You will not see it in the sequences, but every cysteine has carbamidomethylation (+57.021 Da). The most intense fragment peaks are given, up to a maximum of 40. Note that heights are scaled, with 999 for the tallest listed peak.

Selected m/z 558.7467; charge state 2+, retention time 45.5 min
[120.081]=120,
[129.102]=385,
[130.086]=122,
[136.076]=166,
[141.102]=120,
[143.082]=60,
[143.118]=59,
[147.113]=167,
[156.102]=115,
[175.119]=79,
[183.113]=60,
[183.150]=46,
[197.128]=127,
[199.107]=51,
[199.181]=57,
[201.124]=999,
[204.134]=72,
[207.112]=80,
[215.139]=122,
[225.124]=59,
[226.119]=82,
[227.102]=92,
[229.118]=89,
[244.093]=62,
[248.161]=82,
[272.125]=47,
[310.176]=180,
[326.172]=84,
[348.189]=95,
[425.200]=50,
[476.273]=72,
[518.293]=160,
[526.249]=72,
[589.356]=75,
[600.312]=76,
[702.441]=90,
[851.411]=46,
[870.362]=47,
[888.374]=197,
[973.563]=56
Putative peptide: DIGSSMTDYK [99%]
Molecular formula: C46H73N11O19S
Precursor error: -1.5 ppm
Cleavages seen: 5 of 9
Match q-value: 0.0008
Neutral mass: 1115.479 Da
Residues the ladder does not order: D1-I2, G3-M6
Assigned peaks:
y1+: 147.11
y2+: 310.18
y3+: 425.20
y4+: 526.25
y8+: 888.37
b2+: 229.12
y1-H2O+: 129.10
y1-NH3+: 130.09
y8-H2O+: 870.36
a2+: 201.12
immonium Y: 136.08

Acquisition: Protein cleavage by trypsin. Tandem mass spectra were obtained on Q Exactive by means of HCD fragmentation.